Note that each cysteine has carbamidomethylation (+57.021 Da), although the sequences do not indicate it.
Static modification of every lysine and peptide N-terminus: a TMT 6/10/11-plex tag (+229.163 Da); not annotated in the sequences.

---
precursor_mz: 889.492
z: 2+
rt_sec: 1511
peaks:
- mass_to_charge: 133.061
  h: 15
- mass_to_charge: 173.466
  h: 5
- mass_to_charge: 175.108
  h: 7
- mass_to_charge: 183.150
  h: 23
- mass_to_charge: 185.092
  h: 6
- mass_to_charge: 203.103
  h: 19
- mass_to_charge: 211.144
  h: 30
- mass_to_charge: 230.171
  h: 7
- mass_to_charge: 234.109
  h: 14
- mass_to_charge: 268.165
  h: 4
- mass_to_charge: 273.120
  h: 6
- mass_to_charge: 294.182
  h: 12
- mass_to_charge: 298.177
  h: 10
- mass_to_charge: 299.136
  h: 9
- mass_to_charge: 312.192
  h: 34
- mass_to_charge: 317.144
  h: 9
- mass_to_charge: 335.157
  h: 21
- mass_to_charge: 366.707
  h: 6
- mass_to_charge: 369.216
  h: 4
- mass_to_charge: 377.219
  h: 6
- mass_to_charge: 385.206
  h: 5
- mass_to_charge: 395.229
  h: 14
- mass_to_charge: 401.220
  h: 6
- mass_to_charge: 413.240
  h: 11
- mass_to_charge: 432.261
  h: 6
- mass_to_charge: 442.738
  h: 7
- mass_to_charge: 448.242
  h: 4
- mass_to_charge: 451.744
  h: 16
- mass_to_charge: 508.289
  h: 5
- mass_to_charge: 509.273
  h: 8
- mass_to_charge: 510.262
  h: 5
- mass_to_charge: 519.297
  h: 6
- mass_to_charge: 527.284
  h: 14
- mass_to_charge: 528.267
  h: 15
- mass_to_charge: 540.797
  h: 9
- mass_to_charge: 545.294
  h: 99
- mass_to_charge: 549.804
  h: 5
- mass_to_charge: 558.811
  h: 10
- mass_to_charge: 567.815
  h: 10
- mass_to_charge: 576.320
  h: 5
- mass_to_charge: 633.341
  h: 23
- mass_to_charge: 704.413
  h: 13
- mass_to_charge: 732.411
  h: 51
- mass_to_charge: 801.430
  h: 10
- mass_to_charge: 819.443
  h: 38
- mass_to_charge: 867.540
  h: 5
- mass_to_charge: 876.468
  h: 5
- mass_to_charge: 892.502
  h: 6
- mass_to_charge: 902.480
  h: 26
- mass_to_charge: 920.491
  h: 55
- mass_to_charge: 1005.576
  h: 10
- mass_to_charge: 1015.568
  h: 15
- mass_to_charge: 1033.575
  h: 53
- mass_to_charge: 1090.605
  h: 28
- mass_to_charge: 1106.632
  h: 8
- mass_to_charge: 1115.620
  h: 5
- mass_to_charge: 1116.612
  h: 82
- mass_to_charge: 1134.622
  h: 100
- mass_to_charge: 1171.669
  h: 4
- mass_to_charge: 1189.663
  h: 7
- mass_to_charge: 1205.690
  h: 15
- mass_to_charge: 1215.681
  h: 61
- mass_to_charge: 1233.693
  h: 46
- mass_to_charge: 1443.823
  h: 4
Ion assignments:
| m/z | ion |
|---|---|
| 133.061 | y1 |
| 175.108 | internal-TT-CO |
| 183.150 | internal-PL-CO |
| 185.092 | internal-TT-H2O |
| 203.103 | internal-TT |
| 211.144 | internal-PL |
| 230.171 | cleaved tag |
| 234.109 | y2 |
| 294.182 | internal-PLT-H2O |
| 298.177 | internal-TVP |
| 312.192 | internal-PLT |
| 317.144 | y3-H2O |
| 335.157 | y3 |
| 413.240 | internal-PLTT |
| 448.242 | y4 |
| 519.297 | b3 |
| 527.284 | y5-H2O |
| 528.267 | y5-NH3 |
| 545.294 | y5 |
| 576.320 | b4 |
| 633.341 | b5 |
| 704.413 | a6 |
| 732.411 | b6 |
| 801.430 | b7-H2O |
| 819.443 | b7 |
| 892.502 | a8 |
| 902.480 | b8-H2O |
| 920.491 | b8 |
| 1005.576 | a9 |
| 1015.568 | b9-H2O |
| 1033.575 | b9 |
| 1106.632 | a10 |
| 1116.612 | b10-H2O |
| 1134.622 | b10 |
| 1205.690 | a11 |
| 1215.681 | b11-H2O |
| 1233.693 | b11 |
| 1443.823 | b13 |
Candidate: TTSGGVSTITVPLTTN
Probability correct: 99%
Other candidates: n/a
Mods: only the fixed ones
Chemical formula: C73[13C]4H133N18[15N]O28
Monoisotopic mass: 1776.9672 Da
Explained intensity: 83%
Backbone bonds with an ion: 13 of 15
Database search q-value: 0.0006
Neutral mass: 1776.969 Da
Cleavage: one end was not made by the enzyme
Order taken from the database: T1-S3

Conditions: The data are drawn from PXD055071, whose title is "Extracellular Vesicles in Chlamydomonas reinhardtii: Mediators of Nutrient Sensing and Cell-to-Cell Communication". The sample originates from Chlamydomonas reinhardtii. Conditions of this sample: material: extracellular vesicles from culture medium. Digestion was done with trypsin. The peptide ions were fragmented by HCD; the mass spectrometer was Orbitrap Fusion.